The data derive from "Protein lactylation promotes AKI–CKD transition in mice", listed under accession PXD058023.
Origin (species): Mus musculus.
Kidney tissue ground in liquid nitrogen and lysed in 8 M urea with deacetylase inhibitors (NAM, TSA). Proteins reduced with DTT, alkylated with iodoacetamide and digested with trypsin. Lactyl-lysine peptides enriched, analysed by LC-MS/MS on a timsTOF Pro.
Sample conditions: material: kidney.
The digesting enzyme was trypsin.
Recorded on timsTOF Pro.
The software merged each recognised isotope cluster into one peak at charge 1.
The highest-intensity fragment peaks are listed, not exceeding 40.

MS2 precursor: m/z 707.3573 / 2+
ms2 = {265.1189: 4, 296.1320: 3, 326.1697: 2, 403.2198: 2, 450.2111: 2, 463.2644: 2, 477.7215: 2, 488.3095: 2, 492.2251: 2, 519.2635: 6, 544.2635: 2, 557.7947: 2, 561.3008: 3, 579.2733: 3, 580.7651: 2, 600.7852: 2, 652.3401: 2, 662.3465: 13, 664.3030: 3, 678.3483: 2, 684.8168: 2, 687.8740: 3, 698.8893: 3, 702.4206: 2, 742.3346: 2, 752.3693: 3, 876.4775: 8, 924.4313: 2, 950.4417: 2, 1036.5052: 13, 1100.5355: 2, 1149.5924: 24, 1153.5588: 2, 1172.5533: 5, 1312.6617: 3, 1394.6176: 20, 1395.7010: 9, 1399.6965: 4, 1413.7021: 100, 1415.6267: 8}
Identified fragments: y5 561.3008, y6 +T 662.3465, y7 +K(hib) 876.4775, y8 +C(cam) 1036.5052, y9 +I 1149.5924, y10 +Y 1312.6617, b2 +TY 265.1189, b5 +IC(cam)K(hib) 752.3693, precursor 1413.7021
Call: TYIC(cam)K(hib)TTIGDR, probability 90%
Elemental formula: C60H100N16O21S | Mass error: +2.2 ppm | Intensity explained: 62% | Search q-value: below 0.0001 | Measured neutral mass: 1412.700 Da | Residues whose order the peaks leave open: T7-R11